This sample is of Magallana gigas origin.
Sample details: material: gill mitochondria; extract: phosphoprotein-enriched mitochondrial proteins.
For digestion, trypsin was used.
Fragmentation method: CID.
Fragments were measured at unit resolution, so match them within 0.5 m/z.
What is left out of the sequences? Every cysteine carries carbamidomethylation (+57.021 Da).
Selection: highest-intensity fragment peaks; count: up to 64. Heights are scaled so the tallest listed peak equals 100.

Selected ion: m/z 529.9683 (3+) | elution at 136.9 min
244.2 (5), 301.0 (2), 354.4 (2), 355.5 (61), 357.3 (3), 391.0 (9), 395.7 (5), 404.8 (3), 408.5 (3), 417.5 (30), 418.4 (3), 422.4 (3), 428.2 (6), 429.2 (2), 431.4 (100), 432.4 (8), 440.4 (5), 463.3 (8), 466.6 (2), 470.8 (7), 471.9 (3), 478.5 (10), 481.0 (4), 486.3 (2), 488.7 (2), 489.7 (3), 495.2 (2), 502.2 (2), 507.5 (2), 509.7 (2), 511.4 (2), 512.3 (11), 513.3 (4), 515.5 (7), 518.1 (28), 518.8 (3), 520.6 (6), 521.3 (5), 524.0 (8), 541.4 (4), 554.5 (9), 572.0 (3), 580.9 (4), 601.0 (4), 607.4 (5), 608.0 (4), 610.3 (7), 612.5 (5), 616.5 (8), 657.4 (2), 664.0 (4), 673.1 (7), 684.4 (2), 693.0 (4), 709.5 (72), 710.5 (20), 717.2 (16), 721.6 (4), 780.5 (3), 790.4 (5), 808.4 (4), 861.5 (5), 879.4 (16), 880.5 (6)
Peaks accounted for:
244.2	y2 +PK
357.3	y3 +I
541.4	y5 +LA
612.5	y6 +A
709.5	y7 +P
355.5	y7++
780.5	y8 +A
391.0	y8++
463.3	b4
610.3	b5 +F
808.4	b7 +PT
404.8	b7++
879.4	b8 +A
554.5	y11-H2O++
717.2	y14-H2O++
790.4	b7-H2O
861.5	b8-H2O
431.4	b8-H2O++
710.5	y7 isotope
880.5	b8 isotope
Potential peptides:
1. HPIDFPTAPALAIPK - 99%
Modifications: none
Molecular formula: C76H118N18O19
Theoretical neutral mass: 1586.8821 Da
Precursor error: +0.6 ppm
Matched intensity: 61%
Bonds covered: 8 of 14
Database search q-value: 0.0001
Precursor neutral mass: 1586.883 Da
Residues whose order the peaks leave open: H1-D4, P6-T7, L11-A12, P14-K15